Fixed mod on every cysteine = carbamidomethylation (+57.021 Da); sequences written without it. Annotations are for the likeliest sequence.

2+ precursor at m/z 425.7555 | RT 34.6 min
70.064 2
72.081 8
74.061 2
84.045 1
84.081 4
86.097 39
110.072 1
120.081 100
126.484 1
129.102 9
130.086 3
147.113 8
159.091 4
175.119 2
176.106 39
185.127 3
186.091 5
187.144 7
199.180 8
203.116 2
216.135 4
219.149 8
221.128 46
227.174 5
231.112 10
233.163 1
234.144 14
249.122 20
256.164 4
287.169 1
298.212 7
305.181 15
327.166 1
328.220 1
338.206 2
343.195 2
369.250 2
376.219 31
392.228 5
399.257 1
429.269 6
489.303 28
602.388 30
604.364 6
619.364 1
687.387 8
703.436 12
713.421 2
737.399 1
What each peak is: 147.113 [y1 +K], 234.144 [y2 +S], 305.181 [y3 +A], 376.219 [y4 +A], 489.303 [y5 +I], 602.388 [y6 +I], 703.436 [y7 +T], 249.122 [b2 +FT], 129.102 [y1-H2O], 130.086 [y1-NH3], 216.135 [y2-H2O], 287.169 [y3-H2O], 231.112 [b2-H2O], 221.128 [a2], 185.127 [internal IA], 199.180 [internal II-CO], 227.174 [internal II], 256.164 [internal IAA], 298.212 [internal IIA], 343.195 [internal IAAS], 369.250 [internal IIAA], 399.257 [internal TIIA], 74.061 [imm. T], 84.081 [imm. K-NH3], 86.097 [imm. L/I], 120.081 [imm. F]
What it could be:
- FTIIAASK (prob. 0.99)
Precursor error: +0.5 ppm; Cleavages seen: 7 of 7; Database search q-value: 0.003; Protein match: Proteasome subunit beta (SMACR_04055, A0A8S8ZZJ0); Position in protein: 12-19; Taxon: Sordaria macrospora; Neutral mass: 849.496 Da; Specificity: one end was not made by the enzyme

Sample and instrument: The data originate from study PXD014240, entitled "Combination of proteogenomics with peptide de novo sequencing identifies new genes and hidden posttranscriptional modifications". organism=Sordaria macrospora. Recorded for this sample: strain: R19027 (wild type); genotype: wild type; genome: PRJNA391581; material: mycelium; time: 7 days; medium: BMM liquid medium; method: trypsin digestion, pH 8. The protease used was trypsin.